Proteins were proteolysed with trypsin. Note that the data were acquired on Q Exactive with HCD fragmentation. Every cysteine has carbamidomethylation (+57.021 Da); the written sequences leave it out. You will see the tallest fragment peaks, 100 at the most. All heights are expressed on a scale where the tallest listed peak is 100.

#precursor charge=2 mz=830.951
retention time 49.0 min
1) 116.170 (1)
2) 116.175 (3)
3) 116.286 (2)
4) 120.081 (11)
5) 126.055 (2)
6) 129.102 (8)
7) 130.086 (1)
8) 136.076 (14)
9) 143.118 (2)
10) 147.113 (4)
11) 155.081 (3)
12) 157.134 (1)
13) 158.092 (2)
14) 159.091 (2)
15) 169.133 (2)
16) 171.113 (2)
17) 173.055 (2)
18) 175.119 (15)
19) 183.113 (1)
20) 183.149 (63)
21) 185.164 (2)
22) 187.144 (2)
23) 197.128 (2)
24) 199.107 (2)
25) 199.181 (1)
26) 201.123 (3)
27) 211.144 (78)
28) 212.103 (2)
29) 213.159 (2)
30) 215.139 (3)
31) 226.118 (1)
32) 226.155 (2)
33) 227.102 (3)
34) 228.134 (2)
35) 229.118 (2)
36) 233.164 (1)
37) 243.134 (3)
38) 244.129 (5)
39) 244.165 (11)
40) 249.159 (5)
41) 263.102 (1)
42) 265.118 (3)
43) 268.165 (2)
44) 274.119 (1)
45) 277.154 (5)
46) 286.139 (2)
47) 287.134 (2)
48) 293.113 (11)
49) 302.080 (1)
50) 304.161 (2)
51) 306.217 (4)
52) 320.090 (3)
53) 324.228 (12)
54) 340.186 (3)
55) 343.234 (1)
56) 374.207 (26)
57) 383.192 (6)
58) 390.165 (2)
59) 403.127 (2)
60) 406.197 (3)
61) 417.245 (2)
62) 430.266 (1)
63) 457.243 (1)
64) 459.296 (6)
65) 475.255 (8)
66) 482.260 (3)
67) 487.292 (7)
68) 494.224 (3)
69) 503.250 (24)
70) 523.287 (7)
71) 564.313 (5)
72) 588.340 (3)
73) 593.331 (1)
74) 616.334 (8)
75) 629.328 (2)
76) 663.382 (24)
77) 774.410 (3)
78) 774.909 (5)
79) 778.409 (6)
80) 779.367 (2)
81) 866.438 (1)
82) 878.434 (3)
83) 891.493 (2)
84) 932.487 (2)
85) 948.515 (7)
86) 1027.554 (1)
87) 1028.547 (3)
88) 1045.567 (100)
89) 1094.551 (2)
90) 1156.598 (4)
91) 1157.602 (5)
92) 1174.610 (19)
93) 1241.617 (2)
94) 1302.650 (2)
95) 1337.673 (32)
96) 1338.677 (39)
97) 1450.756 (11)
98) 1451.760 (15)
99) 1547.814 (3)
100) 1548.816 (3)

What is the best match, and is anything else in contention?
IPIYEPGLDVFLER
Confidence in the match: confident

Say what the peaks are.
120.081: F immonium | 136.076: Y immonium | 143.118: internal GL-CO | 155.081: internal PG | 158.092: y1-NH3 | 171.113: internal GL | 175.119: y1 | 183.149: a2 | 199.107: internal EP-CO | 201.123: internal LD-CO | 211.144: b2 | 215.139: internal LE-CO | 227.102: internal EP | 229.118: internal LD | 243.134: internal LE | 249.159: internal IY-CO | 265.118: internal YE-CO | 268.165: internal PGL | 277.154: internal IY | 286.139: internal GLD | 287.134: y2-NH3 | 293.113: internal YE | 304.161: y2 | 306.217: b3-H2O | 324.228: b3 | 374.207: internal PIY | 383.192: internal PGLD | 390.165: internal YEP | 406.197: internal IYE | 417.245: y3 | 459.296: a4 | 475.255: internal LDVF | 482.260: internal PGLDV | 487.292: b4 | 503.250: internal PIYE | 523.287: y9(2+) | 564.313: y4 | 588.340: a5 | 616.334: b5 | 629.328: internal PGLDVF | 663.382: y5 | 774.410: y13(2+) | 774.909: y13(2+) iso1 | 778.409: y6 | 891.493: y7 | 948.515: y8 | 1027.554: y9-H2O | 1028.547: y9-NH3 | 1045.567: y9 | 1156.598: y10-H2O | 1157.602: y10-H2O iso1 | 1174.610: y10 | 1337.673: y11 | 1338.677: y11 iso1 | 1450.756: y12 | 1451.760: y12 iso1 | 1547.814: y13 | 1548.816: y13 iso1

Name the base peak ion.
m/z 1045.567 = y9; the last 9 residues (PGLDVFLER), charge 1+.

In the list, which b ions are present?
b2, b3, b4 and b5.

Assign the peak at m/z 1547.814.
The m/z 1547.814 peak is y13, meaning the last 13 residues (PIYEPGLDVFLER), charge 1+.